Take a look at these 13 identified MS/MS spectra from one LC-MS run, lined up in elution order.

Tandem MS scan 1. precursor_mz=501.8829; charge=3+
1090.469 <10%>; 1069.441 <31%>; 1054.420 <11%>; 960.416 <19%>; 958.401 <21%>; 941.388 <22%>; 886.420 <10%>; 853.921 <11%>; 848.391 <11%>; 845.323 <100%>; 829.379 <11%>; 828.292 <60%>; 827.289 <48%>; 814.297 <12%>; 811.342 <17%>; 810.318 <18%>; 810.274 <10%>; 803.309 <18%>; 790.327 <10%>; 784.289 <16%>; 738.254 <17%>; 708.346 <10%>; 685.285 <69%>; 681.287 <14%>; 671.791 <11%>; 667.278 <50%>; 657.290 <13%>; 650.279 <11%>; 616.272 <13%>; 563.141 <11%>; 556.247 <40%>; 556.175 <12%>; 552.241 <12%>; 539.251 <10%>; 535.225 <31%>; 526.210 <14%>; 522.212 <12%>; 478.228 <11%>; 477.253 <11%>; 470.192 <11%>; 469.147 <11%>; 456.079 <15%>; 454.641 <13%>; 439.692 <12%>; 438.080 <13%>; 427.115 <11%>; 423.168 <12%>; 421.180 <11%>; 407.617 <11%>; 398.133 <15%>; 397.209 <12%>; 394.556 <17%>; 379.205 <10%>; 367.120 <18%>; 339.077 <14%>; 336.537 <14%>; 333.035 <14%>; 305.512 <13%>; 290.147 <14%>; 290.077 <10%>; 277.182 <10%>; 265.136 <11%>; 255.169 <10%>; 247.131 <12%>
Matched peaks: 290.147 = y2, 423.168 = y6(2+), 535.225 = y8-17(2+), 556.247 = y4, 667.278 = y5-18, 671.791 = y10-17(2+), 685.285 = y5, 828.292 = y6-17, 845.323 = y6, 941.388 = y7-17, 958.401 = y7, 1069.441 = y8-17
Rank 1: GSC[Carbamidomethyl]LQLC[Carbamidomethyl]EEHDR
Certainty: 90%
Theoretical neutral mass: 1502.6242 Da
Mass error: +1.8 ppm
Stretches of unproven order: G1-Q5, E9-H10, D11-R12

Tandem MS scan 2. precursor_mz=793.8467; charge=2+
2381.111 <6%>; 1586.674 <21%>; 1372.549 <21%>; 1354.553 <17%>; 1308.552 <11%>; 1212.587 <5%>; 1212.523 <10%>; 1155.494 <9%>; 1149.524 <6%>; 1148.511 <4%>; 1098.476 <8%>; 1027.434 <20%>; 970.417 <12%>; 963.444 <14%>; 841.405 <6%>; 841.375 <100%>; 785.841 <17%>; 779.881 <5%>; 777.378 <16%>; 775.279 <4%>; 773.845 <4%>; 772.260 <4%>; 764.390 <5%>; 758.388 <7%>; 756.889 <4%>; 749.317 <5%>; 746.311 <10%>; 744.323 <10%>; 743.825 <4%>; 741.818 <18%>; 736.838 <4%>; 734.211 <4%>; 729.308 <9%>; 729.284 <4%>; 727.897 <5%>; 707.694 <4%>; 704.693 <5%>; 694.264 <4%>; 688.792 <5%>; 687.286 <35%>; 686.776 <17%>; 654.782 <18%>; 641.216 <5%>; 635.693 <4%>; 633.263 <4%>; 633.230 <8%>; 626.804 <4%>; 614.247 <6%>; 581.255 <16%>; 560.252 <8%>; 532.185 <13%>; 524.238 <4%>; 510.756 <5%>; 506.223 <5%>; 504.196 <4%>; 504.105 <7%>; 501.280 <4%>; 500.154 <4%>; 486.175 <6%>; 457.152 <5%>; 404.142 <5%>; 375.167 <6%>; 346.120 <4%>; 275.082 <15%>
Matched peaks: 275.082 = internal-C[Carbamidomethyl]GG, 346.120 = internal-C[Carbamidomethyl]GGA, 375.167 = b3, 506.223 = y4-18, 524.238 = y4, 560.252 = b6, 581.255 = y5, 654.782 = y13-64(2+), 686.776 = y13(2+), 744.323 = y6, 746.311 = b8, 777.378 = y7-64, 841.375 = y7, 963.444 = y9-64, 970.417 = y8, 1027.434 = y9, 1098.476 = y10, 1155.494 = y11, 1212.523 = y12, 1308.552 = y13-64, 1354.553 = y13-18, 1372.549 = y13, 1586.674 = precursor
Rank 1: TIC[Carbamidomethyl]GGAGEPYGEM[Oxidation]TK
Certainty: 99%
Theoretical neutral mass: 1585.6752 Da
Mass error: +2.3 ppm
Stretches of unproven order: T1-I2, E12-K15

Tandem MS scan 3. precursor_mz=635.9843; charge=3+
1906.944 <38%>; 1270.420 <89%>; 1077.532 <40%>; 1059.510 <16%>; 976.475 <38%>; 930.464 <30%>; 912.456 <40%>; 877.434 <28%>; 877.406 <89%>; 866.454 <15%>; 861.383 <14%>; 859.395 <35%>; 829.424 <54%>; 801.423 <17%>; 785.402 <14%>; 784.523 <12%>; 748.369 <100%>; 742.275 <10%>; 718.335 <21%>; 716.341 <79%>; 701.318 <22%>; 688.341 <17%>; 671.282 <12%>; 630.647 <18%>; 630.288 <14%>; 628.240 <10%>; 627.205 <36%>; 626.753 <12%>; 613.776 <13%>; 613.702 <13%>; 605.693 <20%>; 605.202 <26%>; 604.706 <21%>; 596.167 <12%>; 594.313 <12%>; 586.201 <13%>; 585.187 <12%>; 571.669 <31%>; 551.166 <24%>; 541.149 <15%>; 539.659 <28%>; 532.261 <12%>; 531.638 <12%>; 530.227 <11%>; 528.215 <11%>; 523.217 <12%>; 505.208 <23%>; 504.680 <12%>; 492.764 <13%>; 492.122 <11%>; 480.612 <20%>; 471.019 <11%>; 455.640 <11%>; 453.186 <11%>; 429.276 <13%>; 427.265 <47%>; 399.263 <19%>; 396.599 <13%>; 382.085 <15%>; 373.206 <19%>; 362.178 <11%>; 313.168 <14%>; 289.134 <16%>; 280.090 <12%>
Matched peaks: 373.206 = y3, 427.265 = b5, 505.208 = internal-ESC[Carbamidomethyl]K, 688.341 = a7, 716.341 = b7, 748.369 = y6, 801.423 = a8, 829.424 = b8, 859.395 = y7-18, 877.406 = y7, 912.456 = b9-18, 930.464 = b9, 976.475 = y8, 1059.510 = y9-18, 1077.532 = y9
Rank 1: KAGGIC[Carbamidomethyl]ELTVESC[Carbamidomethyl]KPEK
Certainty: 90%
Theoretical neutral mass: 1904.9336 Da
Mass error: -1.3 ppm
Stretches of unproven order: K1-I5, C6-E7, S12-K14, P15-K17

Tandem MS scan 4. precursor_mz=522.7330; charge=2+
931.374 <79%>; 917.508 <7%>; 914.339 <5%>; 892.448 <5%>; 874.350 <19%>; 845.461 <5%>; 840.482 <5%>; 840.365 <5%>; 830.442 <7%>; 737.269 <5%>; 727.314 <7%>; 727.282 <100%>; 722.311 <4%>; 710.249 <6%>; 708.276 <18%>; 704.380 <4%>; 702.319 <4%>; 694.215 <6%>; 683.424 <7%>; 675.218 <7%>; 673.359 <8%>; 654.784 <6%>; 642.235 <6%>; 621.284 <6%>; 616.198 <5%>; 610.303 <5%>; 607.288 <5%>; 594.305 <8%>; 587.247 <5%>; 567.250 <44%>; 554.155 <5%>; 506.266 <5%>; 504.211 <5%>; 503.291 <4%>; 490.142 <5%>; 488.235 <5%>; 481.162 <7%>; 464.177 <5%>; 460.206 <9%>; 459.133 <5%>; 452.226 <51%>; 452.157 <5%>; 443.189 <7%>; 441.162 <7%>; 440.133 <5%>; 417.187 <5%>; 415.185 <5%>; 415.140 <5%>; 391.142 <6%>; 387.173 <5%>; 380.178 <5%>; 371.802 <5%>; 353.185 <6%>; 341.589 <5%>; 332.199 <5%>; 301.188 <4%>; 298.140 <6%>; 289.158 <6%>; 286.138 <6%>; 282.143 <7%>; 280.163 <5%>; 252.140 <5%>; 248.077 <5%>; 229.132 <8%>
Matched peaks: 289.158 = y2, 452.226 = y3, 460.206 = b4-18, 567.250 = y4, 710.249 = y5-17, 727.282 = y5, 874.350 = y6, 914.339 = y7-17, 931.374 = y7
Rank 1: LGFC[Carbamidomethyl]DYNR
Certainty: 99%
Theoretical neutral mass: 1043.4495 Da
Mass error: +1.9 ppm
Stretches of unproven order: N7-R8

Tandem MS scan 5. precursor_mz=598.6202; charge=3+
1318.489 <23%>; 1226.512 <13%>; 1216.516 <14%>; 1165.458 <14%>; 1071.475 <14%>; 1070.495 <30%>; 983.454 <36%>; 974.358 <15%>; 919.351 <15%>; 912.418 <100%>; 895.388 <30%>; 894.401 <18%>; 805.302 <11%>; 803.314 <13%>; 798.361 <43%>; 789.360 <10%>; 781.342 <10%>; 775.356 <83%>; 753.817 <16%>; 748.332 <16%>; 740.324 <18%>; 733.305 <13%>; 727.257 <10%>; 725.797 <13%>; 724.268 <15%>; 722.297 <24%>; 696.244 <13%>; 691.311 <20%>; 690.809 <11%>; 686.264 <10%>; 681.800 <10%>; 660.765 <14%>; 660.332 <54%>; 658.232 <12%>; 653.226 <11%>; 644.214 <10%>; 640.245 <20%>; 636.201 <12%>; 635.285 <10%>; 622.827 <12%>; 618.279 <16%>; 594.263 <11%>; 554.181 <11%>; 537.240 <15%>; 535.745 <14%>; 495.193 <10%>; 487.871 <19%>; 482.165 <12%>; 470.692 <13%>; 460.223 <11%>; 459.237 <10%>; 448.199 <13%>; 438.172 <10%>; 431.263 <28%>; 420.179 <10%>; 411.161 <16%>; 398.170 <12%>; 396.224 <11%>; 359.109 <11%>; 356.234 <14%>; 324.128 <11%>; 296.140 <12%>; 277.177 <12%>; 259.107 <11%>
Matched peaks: 324.128 = internal-AHD, 396.224 = b4-18, 398.170 = internal-FYS, 411.161 = internal-SAHD, 431.263 = y4, 438.172 = internal-AHDN, 448.199 = y8-17(2+), 482.165 = internal-HDND, 535.745 = y10(2+), 660.332 = y6, 681.800 = y12-18(2+), 690.809 = y12(2+), 775.356 = y7, 789.360 = y14-18(2+), 798.361 = y14(2+), 894.401 = y8-18, 895.388 = y8-17, 912.418 = y8, 983.454 = y9, 1070.495 = y10, 1216.516 = y11-17
Rank 1: VVTNFYSAHDNDGNLK
Certainty: 99%
Theoretical neutral mass: 1792.8380 Da
Mass error: +0.4 ppm
Stretches of unproven order: T3-N4, F5-Y6, N11-D12, G13-K16

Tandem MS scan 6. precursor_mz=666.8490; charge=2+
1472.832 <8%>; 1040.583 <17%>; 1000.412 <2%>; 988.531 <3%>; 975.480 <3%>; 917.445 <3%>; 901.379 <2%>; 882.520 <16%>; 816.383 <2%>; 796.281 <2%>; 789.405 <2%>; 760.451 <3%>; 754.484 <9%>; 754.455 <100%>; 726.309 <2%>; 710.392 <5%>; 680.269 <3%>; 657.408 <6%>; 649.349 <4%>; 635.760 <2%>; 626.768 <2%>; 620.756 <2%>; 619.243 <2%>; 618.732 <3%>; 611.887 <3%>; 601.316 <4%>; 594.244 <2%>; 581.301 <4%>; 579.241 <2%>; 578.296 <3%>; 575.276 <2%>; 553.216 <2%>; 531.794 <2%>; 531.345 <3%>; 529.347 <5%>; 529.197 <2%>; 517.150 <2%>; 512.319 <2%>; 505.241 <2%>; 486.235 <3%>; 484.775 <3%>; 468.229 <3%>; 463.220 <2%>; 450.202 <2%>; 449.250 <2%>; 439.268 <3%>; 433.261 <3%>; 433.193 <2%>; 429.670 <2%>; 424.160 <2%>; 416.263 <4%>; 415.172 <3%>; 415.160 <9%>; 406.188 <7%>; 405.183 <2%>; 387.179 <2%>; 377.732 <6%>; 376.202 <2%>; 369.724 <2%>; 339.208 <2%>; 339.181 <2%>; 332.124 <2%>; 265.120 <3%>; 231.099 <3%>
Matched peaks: 265.120 = a2, 332.124 = b3-18, 377.732 = y6(2+), 416.263 = y3, 450.202 = internal-YGTQ, 512.319 = y4-17, 529.347 = y4, 579.241 = b5, 657.408 = y5, 754.455 = y6, 882.520 = y7, 917.445 = b8, 1040.583 = y9
Rank 1: EYGTQPQLQIR
Certainty: 99%
Theoretical neutral mass: 1331.6834 Da
Mass error: +0.1 ppm
Stretches of unproven order: E1-Y2, G3-T4, Q9-R11

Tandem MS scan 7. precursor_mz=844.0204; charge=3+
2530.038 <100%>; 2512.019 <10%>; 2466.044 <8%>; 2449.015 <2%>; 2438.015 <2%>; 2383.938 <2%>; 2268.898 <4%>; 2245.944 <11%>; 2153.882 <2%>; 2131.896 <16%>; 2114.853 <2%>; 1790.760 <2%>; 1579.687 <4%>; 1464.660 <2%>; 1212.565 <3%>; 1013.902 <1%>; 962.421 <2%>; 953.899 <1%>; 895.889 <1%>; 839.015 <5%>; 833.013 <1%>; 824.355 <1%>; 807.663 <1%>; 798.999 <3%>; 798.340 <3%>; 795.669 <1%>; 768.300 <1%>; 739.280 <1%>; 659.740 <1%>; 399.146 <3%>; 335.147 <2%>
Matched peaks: 335.147 = b3-64, 399.146 = b3, 659.740 = b11(2+), 739.280 = b6, 962.421 = y7, 1212.565 = y9, 1464.660 = y11, 1579.687 = y12, 2114.853 = y17-17, 2131.896 = y17, 2153.882 = b17, 2245.944 = y18, 2268.898 = b18, 2383.938 = b19, 2530.038 = precursor
Rank 1: M[Oxidation]HNPENPDDHDHIYFFQDDK
Certainty: 99%
Theoretical neutral mass: 2529.0292 Da
Mass error: +4.0 ppm
Stretches of unproven order: M1-H2, P4-N6, P7-D8, H10-D11, H12-I13, Y14-Q17

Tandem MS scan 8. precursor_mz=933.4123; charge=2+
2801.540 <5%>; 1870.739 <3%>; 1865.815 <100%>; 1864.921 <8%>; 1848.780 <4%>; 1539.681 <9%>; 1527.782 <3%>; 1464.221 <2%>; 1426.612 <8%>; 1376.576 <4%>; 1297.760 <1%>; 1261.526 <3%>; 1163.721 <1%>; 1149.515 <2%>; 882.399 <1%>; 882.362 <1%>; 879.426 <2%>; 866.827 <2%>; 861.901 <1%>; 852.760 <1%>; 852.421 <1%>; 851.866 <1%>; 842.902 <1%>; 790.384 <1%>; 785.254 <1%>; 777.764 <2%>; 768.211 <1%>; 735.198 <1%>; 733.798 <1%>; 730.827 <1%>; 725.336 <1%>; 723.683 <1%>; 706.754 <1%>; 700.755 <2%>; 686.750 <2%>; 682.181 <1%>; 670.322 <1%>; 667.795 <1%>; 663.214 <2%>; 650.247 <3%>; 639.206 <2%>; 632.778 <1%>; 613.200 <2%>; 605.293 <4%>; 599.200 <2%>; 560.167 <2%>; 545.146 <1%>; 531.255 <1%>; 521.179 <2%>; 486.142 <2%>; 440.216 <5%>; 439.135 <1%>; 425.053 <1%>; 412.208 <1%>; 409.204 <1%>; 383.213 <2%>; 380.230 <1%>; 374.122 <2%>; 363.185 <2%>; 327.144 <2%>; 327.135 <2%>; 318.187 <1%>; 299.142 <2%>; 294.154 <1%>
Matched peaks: 299.142 = a2, 327.135 = b2, 363.185 = y3, 440.216 = b3, 605.293 = y5, 851.866 = y13(2+), 1261.526 = b9, 1426.612 = y11, 1539.681 = y12, 1865.815 = precursor
Rank 1: YYLYDC[Carbamidomethyl]HFVNQESK
Certainty: 90%
Theoretical neutral mass: 1864.8090 Da
Mass error: +0.5 ppm
Stretches of unproven order: Y4-V9, N10-Q11, E12-K14

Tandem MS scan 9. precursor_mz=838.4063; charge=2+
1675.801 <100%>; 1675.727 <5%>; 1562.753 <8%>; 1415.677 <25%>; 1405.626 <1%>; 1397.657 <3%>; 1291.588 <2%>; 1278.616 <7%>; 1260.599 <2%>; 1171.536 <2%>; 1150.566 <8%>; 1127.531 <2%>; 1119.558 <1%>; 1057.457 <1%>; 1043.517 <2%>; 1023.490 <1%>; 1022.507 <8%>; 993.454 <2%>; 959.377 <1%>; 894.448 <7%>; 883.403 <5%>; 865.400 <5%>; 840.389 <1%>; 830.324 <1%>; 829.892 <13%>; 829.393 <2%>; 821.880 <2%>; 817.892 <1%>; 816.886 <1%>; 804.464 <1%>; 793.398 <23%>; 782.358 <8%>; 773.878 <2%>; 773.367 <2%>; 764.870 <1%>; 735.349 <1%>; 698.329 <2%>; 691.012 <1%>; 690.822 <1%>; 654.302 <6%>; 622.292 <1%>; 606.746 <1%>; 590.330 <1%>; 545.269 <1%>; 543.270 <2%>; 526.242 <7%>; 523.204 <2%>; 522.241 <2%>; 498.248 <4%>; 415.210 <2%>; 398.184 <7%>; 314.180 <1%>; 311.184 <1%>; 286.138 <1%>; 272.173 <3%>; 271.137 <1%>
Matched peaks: 272.173 = y2, 398.184 = b3, 498.248 = a4, 522.241 = internal-HQQQ, 526.242 = b4, 654.302 = b5, 773.367 = y12-17(2+), 782.358 = b6, 793.398 = y6, 829.393 = precursor-18(2+), 829.892 = precursor-17(2+), 865.400 = b7-18, 883.403 = b7, 894.448 = y7, 1022.507 = y8, 1127.531 = b9, 1150.566 = y9, 1260.599 = y10-18, 1278.616 = y10, 1397.657 = y11-18, 1415.677 = y11, 1562.753 = y12, 1675.801 = precursor
Rank 1: [Acetyl]-AFHQQQTPFYNPR
Certainty: 99%
Theoretical neutral mass: 1674.7903 Da
Mass error: +4.6 ppm
Stretches of unproven order: P8-F9, Y10-N11, P12-R13

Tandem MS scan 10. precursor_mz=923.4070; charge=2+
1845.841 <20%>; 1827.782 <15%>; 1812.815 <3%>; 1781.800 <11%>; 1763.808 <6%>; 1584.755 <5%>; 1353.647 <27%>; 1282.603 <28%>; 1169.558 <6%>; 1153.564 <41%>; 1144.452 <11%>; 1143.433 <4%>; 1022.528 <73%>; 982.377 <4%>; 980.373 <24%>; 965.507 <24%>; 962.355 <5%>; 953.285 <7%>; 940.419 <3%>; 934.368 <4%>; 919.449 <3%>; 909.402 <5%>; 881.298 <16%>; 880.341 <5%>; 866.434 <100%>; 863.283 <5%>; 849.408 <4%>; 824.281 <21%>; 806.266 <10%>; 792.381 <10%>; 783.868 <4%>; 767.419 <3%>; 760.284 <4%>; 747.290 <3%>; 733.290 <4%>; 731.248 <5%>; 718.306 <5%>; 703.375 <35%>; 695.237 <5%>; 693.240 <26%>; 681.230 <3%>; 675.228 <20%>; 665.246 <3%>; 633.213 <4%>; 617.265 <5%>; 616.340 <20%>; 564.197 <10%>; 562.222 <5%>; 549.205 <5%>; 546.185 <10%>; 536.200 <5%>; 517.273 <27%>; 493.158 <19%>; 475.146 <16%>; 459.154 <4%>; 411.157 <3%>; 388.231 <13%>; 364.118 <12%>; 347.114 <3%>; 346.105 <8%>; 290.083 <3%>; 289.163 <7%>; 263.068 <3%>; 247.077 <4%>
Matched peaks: 263.068 = b2, 289.163 = y2, 346.105 = b3-18, 364.118 = b3, 388.231 = y3, 475.146 = b4-18, 493.158 = b4, 517.273 = y4, 536.200 = a5, 546.185 = b5-18, 564.197 = b5, 616.340 = y5, 665.246 = a6, 675.228 = b6-18, 693.240 = b6, 703.375 = y6, 760.284 = b7-64, 783.868 = y14-17(2+), 792.381 = y14(2+), 806.266 = b7-18, 824.281 = b7, 849.408 = y7-17, 863.283 = b8-18, 866.434 = y7, 881.298 = b8, 962.355 = b9-18, 965.507 = y8, 980.373 = b9, 1022.528 = y9, 1143.433 = b10, 1153.564 = y10, 1282.603 = y11, 1353.647 = y12
Rank 1: DM[Oxidation]TEAEMGVYSVEVNR
Certainty: 99%
Theoretical neutral mass: 1844.7921 Da
Mass error: +4.0 ppm
Stretches of unproven order: D1-M2, N15-R16

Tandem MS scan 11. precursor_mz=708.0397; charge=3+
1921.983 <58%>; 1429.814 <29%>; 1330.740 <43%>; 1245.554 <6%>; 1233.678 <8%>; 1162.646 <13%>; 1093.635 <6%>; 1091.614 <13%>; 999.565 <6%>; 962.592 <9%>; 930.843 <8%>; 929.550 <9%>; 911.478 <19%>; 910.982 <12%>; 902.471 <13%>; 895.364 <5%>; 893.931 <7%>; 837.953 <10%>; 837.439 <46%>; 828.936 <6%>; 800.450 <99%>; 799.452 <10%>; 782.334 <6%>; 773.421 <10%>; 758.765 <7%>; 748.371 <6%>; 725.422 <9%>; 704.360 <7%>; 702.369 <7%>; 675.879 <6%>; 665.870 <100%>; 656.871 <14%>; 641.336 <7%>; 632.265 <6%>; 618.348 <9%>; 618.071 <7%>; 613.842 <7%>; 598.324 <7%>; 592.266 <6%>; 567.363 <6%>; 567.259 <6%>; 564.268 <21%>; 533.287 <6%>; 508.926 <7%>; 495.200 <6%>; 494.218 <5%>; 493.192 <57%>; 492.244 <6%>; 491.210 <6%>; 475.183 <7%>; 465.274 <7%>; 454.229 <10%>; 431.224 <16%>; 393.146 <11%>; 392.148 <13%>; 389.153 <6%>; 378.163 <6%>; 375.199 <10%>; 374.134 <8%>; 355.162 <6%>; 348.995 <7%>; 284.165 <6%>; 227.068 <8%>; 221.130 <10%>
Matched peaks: 284.165 = b3-18, 378.163 = internal-TFE, 431.224 = b4-18, 491.210 = internal-FEDV, 493.192 = internal-TFED, 533.287 = y5, 641.336 = y18(3+), 656.871 = y13-18(2+), 665.870 = y13(2+), 702.369 = precursor-17(3+), 800.450 = y8, 828.936 = y16-17(2+), 837.439 = y16(2+), 902.471 = y17-17(2+), 910.982 = y17(2+), 911.478 = y17(2+) isotope, 1091.614 = y10, 1162.646 = y11, 1233.678 = y12, 1330.740 = y13, 1429.814 = y14, 1921.983 = y18
Rank 1: TVTFEDVPAAYKPGISLEGK
Certainty: 99%
Theoretical neutral mass: 2121.0994 Da
Mass error: -1.0 ppm
Stretches of unproven order: T1-V2, E5-D6, Y11-K12, P13-I15, S16-K20

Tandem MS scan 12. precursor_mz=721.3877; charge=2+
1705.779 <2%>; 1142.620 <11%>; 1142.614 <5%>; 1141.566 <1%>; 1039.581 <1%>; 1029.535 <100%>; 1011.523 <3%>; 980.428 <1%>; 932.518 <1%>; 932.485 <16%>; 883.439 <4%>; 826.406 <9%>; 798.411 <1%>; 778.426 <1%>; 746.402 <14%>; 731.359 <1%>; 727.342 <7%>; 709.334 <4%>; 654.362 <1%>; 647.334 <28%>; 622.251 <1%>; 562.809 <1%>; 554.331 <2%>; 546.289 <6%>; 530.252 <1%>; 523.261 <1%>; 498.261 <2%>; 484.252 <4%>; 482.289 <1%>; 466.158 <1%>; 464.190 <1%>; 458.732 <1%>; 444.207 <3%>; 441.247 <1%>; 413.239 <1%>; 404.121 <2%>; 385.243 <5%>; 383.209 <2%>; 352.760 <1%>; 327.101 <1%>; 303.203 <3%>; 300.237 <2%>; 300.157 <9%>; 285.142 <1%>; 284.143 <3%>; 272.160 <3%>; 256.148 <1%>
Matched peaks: 272.160 = a3, 300.157 = b3, 303.203 = y3, 383.209 = internal-PWV, 385.243 = a4, 413.239 = b4, 484.252 = internal-PWVT, 546.289 = y6, 562.809 = y11-18(2+), 647.334 = y7, 746.402 = y8, 932.485 = y9, 1011.523 = y10-18, 1029.535 = y10, 1142.620 = y11
Rank 1: EGLLPWVTGGEVGK
Certainty: 99%
Theoretical neutral mass: 1440.7613 Da
Mass error: -0.3 ppm
Stretches of unproven order: E1-L3, G9-E11, V12-K14

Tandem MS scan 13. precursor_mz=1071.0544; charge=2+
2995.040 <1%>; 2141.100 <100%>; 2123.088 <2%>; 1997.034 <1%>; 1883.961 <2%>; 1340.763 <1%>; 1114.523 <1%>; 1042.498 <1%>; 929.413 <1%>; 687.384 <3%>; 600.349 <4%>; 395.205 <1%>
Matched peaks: 395.205 = b4, 600.349 = y5, 687.384 = y6, 929.413 = b9, 1042.498 = b10, 1340.763 = y12, 1883.961 = y17, 1997.034 = y18, 2141.100 = precursor
Rank 1: SGIHSGDFQLAEIVSPGLWK
Certainty: 90%
Theoretical neutral mass: 2140.0953 Da
Mass error: -0.5 ppm
Stretches of unproven order: S1-G2, S5-F8, A11-V14, P16-K20

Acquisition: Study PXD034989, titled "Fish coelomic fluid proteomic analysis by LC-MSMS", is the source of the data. The protein sample was treated with trypsin for digestion. The spectra were recorded on timsTOF Pro.